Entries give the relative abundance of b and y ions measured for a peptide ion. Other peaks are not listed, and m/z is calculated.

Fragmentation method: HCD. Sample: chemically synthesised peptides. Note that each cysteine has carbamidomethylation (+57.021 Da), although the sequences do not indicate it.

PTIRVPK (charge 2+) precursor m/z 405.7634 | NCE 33
147.113	14	y1
199.108	8	b2
234.650	7	b4^2
244.166	19	y2
284.184	6	b5^2
332.711	2	b6^2
343.234	3	y3
357.237	3	y6^2
468.293	18	b4
499.335	8	y4
567.361	14	b5
612.419	40	y5
713.467	100	y6

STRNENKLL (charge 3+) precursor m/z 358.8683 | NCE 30
132.102	100	y1
189.087	26	b2
230.119	8	b4^2
245.186	53	y2
345.188	48	b3
373.281	28	y3
415.709	8	b7^2
443.759	33	y7^2
459.231	66	b4
472.251	48	b8^2
487.324	14	y4
494.283	36	y8^2
588.274	34	b5
702.317	32	b6
830.411	28	b7

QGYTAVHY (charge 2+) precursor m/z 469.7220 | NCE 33
182.081	10	y1
186.087	6	b2
295.650	2	y5^2
319.140	100	y2
349.151	3	b3
379.185	7	b7^2
418.208	17	y3
489.246	26	y4
590.293	24	y5
753.357	4	y6
810.378	3	y7

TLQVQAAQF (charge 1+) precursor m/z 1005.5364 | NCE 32
215.139	27	b2
294.145	11	y2
343.198	100	b3
365.182	7	y3
436.219	6	y4
442.266	34	b4
564.278	9	y5
570.325	8	b5
641.362	29	b6
712.399	9	b7

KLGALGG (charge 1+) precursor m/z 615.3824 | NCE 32
133.061	1	y2
242.186	14	b2
246.145	36	y3
299.208	18	b3
317.182	4	y4
370.245	55	b4
374.203	18	y5
483.329	100	b5
487.287	21	y6
540.350	22	b6

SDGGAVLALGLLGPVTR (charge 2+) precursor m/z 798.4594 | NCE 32
175.119	6	y1
260.088	2	b3
276.167	4	y2
317.109	5	b4
388.146	29	b5
472.288	21	y4
487.215	20	b6
529.309	65	y5
600.299	9	b7
642.393	29	y6
671.336	14	b8
755.477	17	y7
784.420	4	b9
812.499	100	y8
841.441	6	b10
925.583	62	y9
954.525	4	b11
996.620	76	y10
1067.609	1	b12
1109.704	79	y11
1208.772	22	y12
1279.810	2	y13

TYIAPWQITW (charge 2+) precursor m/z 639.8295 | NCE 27
205.097	94	y1
265.118	76	b2
306.145	100	y2
378.202	43	b3
449.239	23	b4
732.372	11	b6
830.420	38	y6
860.430	25	b7
901.457	14	y7
973.514	22	b8
1074.562	12	b9